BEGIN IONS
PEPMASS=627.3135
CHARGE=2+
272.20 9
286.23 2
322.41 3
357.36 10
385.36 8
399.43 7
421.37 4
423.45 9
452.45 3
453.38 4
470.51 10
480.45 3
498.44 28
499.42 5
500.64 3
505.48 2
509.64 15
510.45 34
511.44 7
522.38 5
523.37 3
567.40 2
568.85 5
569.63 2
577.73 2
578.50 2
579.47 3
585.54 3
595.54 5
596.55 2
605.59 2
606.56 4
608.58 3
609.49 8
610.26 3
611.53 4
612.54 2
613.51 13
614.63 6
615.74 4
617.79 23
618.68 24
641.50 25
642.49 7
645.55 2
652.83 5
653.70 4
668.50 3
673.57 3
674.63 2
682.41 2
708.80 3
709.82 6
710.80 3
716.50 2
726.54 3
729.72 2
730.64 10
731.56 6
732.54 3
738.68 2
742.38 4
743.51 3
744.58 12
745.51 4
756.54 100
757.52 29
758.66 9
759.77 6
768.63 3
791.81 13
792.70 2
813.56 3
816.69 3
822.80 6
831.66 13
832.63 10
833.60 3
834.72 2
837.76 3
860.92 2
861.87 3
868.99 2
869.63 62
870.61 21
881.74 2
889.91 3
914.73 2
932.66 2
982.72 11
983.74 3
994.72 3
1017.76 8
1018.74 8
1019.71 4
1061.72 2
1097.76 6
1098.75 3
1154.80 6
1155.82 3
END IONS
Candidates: {"VGDLLDMSTFR": "confident, 99%"}
PTMs: none; Formula: C54H88N14O18S; Calculated monoisotopic mass: 1252.6122 Da; Mass error: +0.2 ppm; Matched intensity: 64%; Backbone bonds with an ion: 9 of 10; Measured neutral mass: 1252.612 Da; Order taken from the database: F10-R11
Marked peaks:
ion	m/z
b3	272.20
y2	322.41
a4	357.36
b4	385.36
y3	423.45
a5	470.51
b5-H2O	480.45
b5	498.44
b5 M+1	499.42
y4	510.45
y4 M+1	511.44
a6	585.54
b6-H2O	595.54
b6-H2O M+1	596.55
b6	613.51
b6 M+1	614.63
p-H2O^2	618.68
y5	641.50
y5 M+1	642.49
a7	716.50
b7-H2O	726.54
b7	744.58
b7 M+1	745.51
y6	756.54
y6 M+1	757.52
b8-H2O	813.56
b8	831.66
y7	869.63
y7 M+1	870.61
b9	932.66
y8	982.72
y8 M+1	983.74
b10-H2O	1061.72
y9	1097.76
y9 M+1	1098.75
y10	1154.80
y10 M+1	1155.82

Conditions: The sample was taken from Selaginella moellendorffii. Experimental condition: run type: fraction series; material: green tissue; extract: native protein extract, size exclusion chromatography; fraction: SEC fraction 23. Digestion enzyme: trypsin. Tandem mass spectra were obtained on Orbitrap Fusion Lumos. Expect fragment mass errors of up to 0.5 m/z.